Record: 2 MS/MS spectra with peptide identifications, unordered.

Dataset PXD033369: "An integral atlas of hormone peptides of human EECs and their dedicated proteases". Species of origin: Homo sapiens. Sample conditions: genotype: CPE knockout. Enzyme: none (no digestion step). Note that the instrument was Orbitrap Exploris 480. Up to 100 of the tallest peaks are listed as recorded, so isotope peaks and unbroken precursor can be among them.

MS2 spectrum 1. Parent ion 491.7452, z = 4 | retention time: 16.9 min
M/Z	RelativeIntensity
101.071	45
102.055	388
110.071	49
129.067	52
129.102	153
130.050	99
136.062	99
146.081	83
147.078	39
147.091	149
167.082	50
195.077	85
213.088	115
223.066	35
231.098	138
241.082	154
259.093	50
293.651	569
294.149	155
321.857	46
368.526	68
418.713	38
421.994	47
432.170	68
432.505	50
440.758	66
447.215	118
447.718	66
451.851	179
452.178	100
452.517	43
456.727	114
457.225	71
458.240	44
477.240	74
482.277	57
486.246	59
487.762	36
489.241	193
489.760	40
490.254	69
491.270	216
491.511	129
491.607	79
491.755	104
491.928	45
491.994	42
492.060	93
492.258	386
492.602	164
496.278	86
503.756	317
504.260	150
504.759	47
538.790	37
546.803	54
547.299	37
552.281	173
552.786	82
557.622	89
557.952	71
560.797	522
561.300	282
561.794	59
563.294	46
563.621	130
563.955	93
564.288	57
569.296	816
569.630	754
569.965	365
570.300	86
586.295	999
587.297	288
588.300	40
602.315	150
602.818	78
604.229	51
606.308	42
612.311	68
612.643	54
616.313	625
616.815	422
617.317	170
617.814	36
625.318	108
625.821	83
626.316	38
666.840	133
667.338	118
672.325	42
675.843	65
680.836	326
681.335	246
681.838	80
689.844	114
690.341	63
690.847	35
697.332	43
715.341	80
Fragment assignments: y1 +Q at 147.078, y4 +GRE at 489.241, y5 +P at 586.295, y5^2 at 293.651, y6 +E at 715.341, y14^3 at 569.296, y15^3 +E at 612.311, b2 +EE at 259.093, b10^2 at 625.318, b11^2 +E at 689.844, b14^3 +PGR at 563.621, y1-H2O at 129.067, y1-NH3 at 130.050, y6-H2O at 697.332, b2-H2O at 241.082, b7-H2O^2 at 447.215, b8-H2O^2 at 503.756, b9-H2O^2 at 552.281, b10-H2O^2 at 616.313, b11-H2O^2 at 680.836, a1 at 102.055, a2 at 231.098, internal-DRLP at 482.277, imm. Q at 101.071, b7-H2O^2 M+1 at 447.718, b8-H2O^2 M+1 at 504.260, b8-H2O^2 M+2 at 504.759, b9-H2O^2 M+1 at 552.786, b14^3 M+1 at 563.955, b14^3 M+2 at 564.288, y14^3 M+1 at 569.630, y14^3 M+2 at 569.965, y14^3 M+3 at 570.300, y5 M+1 at 587.297, y5 M+2 at 588.300, y15^3 M+1 at 612.643, b10-H2O^2 M+1 at 616.815, b10-H2O^2 M+2 at 617.317, b10-H2O^2 M+3 at 617.814, b10^2 M+1 at 625.821, b11-H2O^2 M+1 at 681.335, b11-H2O^2 M+2 at 681.838, b11^2 M+1 at 690.341, b11^2 M+2 at 690.847
Ranking:
1) EEPQRDRLPQEPGREQ: fairly high, 90%

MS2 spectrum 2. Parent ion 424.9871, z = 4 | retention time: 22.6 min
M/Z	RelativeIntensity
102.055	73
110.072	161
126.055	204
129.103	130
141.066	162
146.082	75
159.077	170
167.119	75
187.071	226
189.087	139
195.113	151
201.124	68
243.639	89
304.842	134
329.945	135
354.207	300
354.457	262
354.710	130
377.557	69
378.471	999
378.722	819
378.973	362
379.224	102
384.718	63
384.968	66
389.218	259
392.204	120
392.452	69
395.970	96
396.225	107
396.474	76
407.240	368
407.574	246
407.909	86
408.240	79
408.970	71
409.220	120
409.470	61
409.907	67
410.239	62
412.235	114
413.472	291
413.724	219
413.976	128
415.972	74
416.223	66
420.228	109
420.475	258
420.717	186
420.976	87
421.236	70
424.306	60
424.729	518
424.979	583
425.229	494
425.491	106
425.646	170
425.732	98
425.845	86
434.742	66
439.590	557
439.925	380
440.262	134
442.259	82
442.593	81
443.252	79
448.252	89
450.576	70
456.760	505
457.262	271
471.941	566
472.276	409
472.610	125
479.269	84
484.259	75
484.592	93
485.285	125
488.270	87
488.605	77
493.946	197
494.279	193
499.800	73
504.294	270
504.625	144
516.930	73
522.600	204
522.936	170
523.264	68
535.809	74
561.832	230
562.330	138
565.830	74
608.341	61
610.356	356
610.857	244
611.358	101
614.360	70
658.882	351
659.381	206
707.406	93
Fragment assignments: y8^2 at 456.760, y8^3 at 304.842, y10^2 +PL at 561.832, y11^2 +P at 610.356, y11^3 at 407.240, y12^2 +P at 658.882, y12^3 at 439.590, y13^2 +P at 707.406, y13^3 at 471.941, y13^4 at 354.207, y14^3 +P at 504.294, y14^4 at 378.471, b2 +AD at 187.071, b14^3 at 484.592, y8-NH3^2 at 448.252, a2 at 159.077, internal-PPPP at 389.218, imm. E at 102.055, y13^4 M+1 at 354.457, y13^4 M+2 at 354.710, y14^4 M+1 at 378.722, y14^4 M+2 at 378.973, y14^4 M+3 at 379.224, y11^3 M+1 at 407.574, y11^3 M+2 at 407.909, y11^3 M+3 at 408.240, y12^3 M+1 at 439.925, y12^3 M+2 at 440.262, y8^2 M+1 at 457.262, y13^3 M+1 at 472.276, y13^3 M+2 at 472.610, y14^3 M+1 at 504.625, y10^2 M+1 at 562.330, y11^2 M+1 at 610.857, y11^2 M+2 at 611.358, y12^2 M+1 at 659.381
Ranking:
1) ADPPPPPLPAERGRRA: fairly high, 95%